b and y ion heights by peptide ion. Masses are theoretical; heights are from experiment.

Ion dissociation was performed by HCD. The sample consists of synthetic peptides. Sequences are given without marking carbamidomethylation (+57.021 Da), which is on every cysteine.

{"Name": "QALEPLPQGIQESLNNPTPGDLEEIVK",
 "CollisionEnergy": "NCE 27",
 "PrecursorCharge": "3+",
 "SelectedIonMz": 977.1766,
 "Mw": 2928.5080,
 "MZ": [147.1128,200.1030,246.1812,313.1870,359.2653,442.2296,488.3079,500.2715,539.2824,599.3217,617.3505,652.3665,656.3432,730.4345,845.4615,877.4778,902.4829,934.4993,941.9733,999.5357,1047.5834,1100.5834,1139.5817,1175.6418,1197.6361,1244.6501,1304.6844,1311.6791,1425.7220,1504.8005,1618.8435,1732.8865],
 "intensity": [9.3,9.3,9.3,16.3,4.7,39.5,4.7,27.9,4.7,23.3,4.7,46.5,9.3,11.6,4.7,9.3,9.3,7.0,7.0,81.4,23.3,23.3,30.2,7.0,100.0,9.3,7.0,16.3,11.6,7.0,4.7,7.0],
 "ann": ["y1","b2","y2","b3","y3","b4","y4","y9++","b5","y11++","y5","b6","y12++","y6","y7","b8","y8","b9","y17++","y9","b10","y10","y21++","b11","y11","y23++","b12","y12","y13","b14","b15","b16"]}

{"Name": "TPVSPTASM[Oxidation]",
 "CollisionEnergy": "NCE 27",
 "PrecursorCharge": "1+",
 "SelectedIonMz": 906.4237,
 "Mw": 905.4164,
 "MZ": [166.0532,199.1077,253.0853,298.1761,324.1224,385.2082,425.1701,482.2609,522.2228,583.3086,609.2549,654.3457,741.3777,805.3760],
 "intensity": [6.0,5.0,7.0,4.0,8.0,15.0,3.0,9.0,100.0,14.0,45.0,23.0,19.0,8.0],
 "ann": ["y1","b2","y2","b3","y3","b4","y4","b5","y5","b6","y6","b7","b8","y8"]}

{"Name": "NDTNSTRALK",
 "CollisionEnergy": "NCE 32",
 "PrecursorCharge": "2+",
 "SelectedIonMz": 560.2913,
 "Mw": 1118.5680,
 "MZ": [147.1128,230.0771,260.1969,331.1248,331.2340,338.2110,395.1779,395.2325,430.6965,445.1678,445.7563,487.2385,487.3351,503.2698,532.1998,588.3828,675.4148,789.4577,860.3857,890.5054,973.4697,1005.5323],
 "intensity": [53.0,77.0,15.0,18.0,9.0,3.0,7.0,9.0,12.0,3.0,100.0,2.0,7.0,39.0,3.0,23.0,50.0,78.0,23.0,80.0,40.0,12.0],
 "ann": ["y1","b2","y2","b3","y3","y6++","b7++","y7++","b8++","b4","y8++","b9++","y4","y9++","b5","y5","y6","y7","b8","y8","b9","y9"]}

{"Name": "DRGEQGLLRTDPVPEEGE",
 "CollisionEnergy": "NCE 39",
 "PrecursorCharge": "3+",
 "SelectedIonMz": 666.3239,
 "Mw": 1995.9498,
 "MZ": [148.0604,205.0819,272.1353,334.1245,458.1994,513.2780,560.2198,563.8018,621.3041,643.2794,669.8417,719.3759,756.3635,832.4235,869.4476],
 "intensity": [21.0,15.0,3.0,3.0,3.0,4.0,11.0,17.0,100.0,2.0,11.0,10.0,5.0,7.0,3.0],
 "ann": ["y1","y2","b2","y3","b4","b9++","y5","b10++","y11++","b6","b12++","b13++","b7","b15++","b8"]}

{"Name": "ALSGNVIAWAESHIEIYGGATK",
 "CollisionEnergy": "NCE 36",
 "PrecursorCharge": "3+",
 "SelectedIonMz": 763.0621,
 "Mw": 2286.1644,
 "MZ": [147.1128,185.1284,248.1605,319.1976,376.2191,433.2405,542.2933,544.7904,588.3064,596.3038,652.8277,688.3463,709.3879,781.3859,816.9045,838.4305,873.4465,951.5146,1088.5735,1175.6055,1304.6481,1375.6852,1561.7645,1632.8016],
 "intensity": [38.0,100.0,44.0,17.0,23.0,41.0,22.0,18.0,19.0,70.0,13.0,32.0,33.0,19.0,28.0,76.0,16.0,40.0,38.0,40.0,30.0,35.0,13.0,18.0],
 "ann": ["y1","b2","y2","y3","y4","y5","b6","y10++","y11++","y6","y12++","y13++","y7","y14++","y15++","y8","y16++","y9","y10","y11","y12","y13","y14","y15"]}

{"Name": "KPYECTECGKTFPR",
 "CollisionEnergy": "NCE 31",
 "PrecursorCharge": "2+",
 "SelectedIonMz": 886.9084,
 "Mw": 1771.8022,
 "MZ": [175.1190,226.1550,272.1717,389.2183,518.2609,520.2878,628.2816,692.8029,705.4042,774.3345,822.8609,865.4349,994.4775,1095.5251,1255.5558,1384.5984,1547.6617,1644.7145],
 "intensity": [9.0,17.0,13.0,9.0,5.0,6.0,8.0,13.0,10.0,24.0,100.0,16.0,9.0,12.0,29.0,27.0,22.0,25.0],
 "ann": ["y1","b2","y2","b3","b4","y4","y10++","y11++","y6","y12++","y13++","y7","y8","y9","y10","y11","y12","y13"]}

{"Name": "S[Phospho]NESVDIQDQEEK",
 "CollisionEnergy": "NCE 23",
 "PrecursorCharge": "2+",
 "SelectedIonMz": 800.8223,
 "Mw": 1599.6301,
 "MZ": [147.1128,276.1554,282.0486,405.1980,411.0912,498.1232,533.2566,595.7804,597.1916,648.2835,660.3017,712.2186,717.3232,776.3421,825.3026,889.4261,953.3612,1004.4531,1068.3882,1103.5215,1190.5536,1196.4467,1319.5962,1325.4893,1454.5319],
 "intensity": [7.0,9.0,10.0,10.0,27.0,9.0,9.0,1.0,10.0,32.0,8.0,6.0,1.0,61.0,7.0,24.0,4.0,100.0,2.0,25.0,42.0,1.0,5.0,1.0,1.0],
 "ann": ["y1","y2","b2","y3","b3","b4","y4","y10++","b5","y5","y11++","b6","y12++","y6","b7","y7","b8","y8","b9","y9","y10","b10","y11","b11","b12"]}

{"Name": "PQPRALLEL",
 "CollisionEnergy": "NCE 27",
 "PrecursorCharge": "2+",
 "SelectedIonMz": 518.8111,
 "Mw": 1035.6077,
 "MZ": [132.1019,226.1186,261.1445,332.2005,374.2286,388.7425,453.2638,550.3096,663.3937,776.4777,811.5036,905.5203,939.5622],
 "intensity": [10.0,50.0,3.0,5.0,1.0,9.0,26.0,1.0,9.0,20.0,100.0,16.0,7.0],
 "ann": ["y1","b2","y2","b6++","y3","b7++","b8++","b5","b6","b7","y7","b8","y8"]}

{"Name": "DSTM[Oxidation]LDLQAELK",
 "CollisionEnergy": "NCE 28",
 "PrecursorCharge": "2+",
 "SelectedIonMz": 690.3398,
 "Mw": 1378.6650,
 "MZ": [147.1128,260.1969,304.1139,389.2395,451.1493,460.2766,538.7864,564.2334,588.3351,589.3103,701.4192,816.4462,929.5302,1076.5657],
 "intensity": [22.0,23.0,4.0,7.0,12.0,22.0,7.0,5.0,19.0,17.0,34.0,88.0,100.0,29.0],
 "ann": ["y1","y2","b3","y3","b4","y4","y9++","b5","y5","y10++","y6","y7","y8","y9"]}

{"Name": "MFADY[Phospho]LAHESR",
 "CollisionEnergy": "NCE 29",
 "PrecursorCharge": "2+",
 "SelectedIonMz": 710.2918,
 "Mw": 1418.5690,
 "MZ": [175.1190,262.1510,279.1162,350.1533,391.1936,465.1802,478.2053,528.2525,535.7188,571.2373,599.2896,644.7715,708.2099,712.3737,821.2939,892.3311,955.4033,1029.3900,1070.4303,1141.4674,1158.4326,1288.5358],
 "intensity": [10.0,31.0,39.0,13.0,20.0,9.0,13.0,42.0,21.0,89.0,43.0,66.0,7.0,32.0,5.0,1.0,27.0,9.0,50.0,100.0,10.0,15.0],
 "ann": ["y1","y2","b2","b3","y3","b4","y7++","y4","y8++","y9++","y5","y10++","b5","y6","b6","b7","y7","b8","y8","y9","b9","y10"]}

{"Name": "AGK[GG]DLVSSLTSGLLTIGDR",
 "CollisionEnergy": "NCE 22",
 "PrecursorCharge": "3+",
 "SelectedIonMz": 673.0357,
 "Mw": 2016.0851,
 "MZ": [175.1190,290.1459,337.6952,347.1674,460.2514,466.2640,493.2693,516.7878,543.7931,561.2991,599.3148,615.8199,660.3619,672.3619,674.3832,698.3832,728.9039,779.4278,785.4152,787.4672,835.9698,844.4887,872.4472,931.5208,985.5313,1032.5684,1086.5790,1230.6324,1343.7166],
 "intensity": [2.0,3.0,2.0,13.0,9.0,3.0,1.0,5.0,7.0,28.0,3.0,3.0,2.0,100.0,22.0,9.0,4.0,5.0,3.0,7.0,2.0,15.0,5.0,13.0,5.0,9.0,2.0,3.0,2.0],
 "ann": ["y1","y2","y6++","y3","y4","y9++","b9++","y10++","b10++","y5","b5","b12++","y13++","b13++","y6","b6","b14++","b15++","b7","y7","b16++","y8","b8","y9","b9","y10","b10","b12","b13"]}

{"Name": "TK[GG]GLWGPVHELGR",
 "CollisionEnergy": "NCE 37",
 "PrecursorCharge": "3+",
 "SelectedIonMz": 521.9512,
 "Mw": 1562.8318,
 "MZ": [175.1190,232.1404,306.1666,344.1928,345.2245,355.7008,401.2143,404.2272,432.7379,474.2671,525.7776,582.3196,610.8304,611.3260,700.3777,710.3944,757.3992,807.4471,864.4686,953.5203,1050.5480],
 "intensity": [13.0,9.0,48.0,8.0,31.0,4.0,3.0,21.0,50.0,51.0,30.0,5.0,21.0,100.0,3.0,19.0,15.0,45.0,81.0,4.0,23.0],
 "ann": ["y1","y2","y5++","b2","y3","y6++","b3","y7++","y8++","y4","y9++","y10++","y11++","y5","b5","y6","b6","y7","y8","b8","y9"]}